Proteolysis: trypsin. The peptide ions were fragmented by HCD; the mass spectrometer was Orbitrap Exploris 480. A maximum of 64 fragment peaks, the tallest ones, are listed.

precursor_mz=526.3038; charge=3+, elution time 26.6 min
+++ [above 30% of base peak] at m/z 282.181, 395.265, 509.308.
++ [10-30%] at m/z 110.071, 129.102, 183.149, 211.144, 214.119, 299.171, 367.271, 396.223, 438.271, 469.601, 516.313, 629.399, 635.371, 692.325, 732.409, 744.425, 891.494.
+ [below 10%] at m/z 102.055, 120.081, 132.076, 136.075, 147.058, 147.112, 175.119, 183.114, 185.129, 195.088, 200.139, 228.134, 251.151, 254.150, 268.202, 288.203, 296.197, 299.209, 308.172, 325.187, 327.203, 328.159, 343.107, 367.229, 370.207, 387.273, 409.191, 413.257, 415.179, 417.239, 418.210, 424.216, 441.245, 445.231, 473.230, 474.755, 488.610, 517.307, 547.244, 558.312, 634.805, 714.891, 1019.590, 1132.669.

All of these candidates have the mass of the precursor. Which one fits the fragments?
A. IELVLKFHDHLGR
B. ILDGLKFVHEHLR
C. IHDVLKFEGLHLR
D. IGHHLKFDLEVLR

IGHHLKFDLEVLR, labeled D.

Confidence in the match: 0.99
Annotated peaks: 102.055 -> immonium E; 110.071 -> immonium H; 120.081 -> immonium F; 175.119 -> y1; 288.203 -> y2; 308.172 -> b3; 387.273 -> y3; 417.239 -> b7++; 445.231 -> b4; 469.601 -> y11+++; 474.755 -> b8++; 488.610 -> y12+++; 516.313 -> y4; 558.312 -> b5; 629.399 -> y5; 635.371 -> y10++; 732.409 -> y12++; 744.425 -> y6; 891.494 -> y7; 1019.590 -> y8; 1132.669 -> y9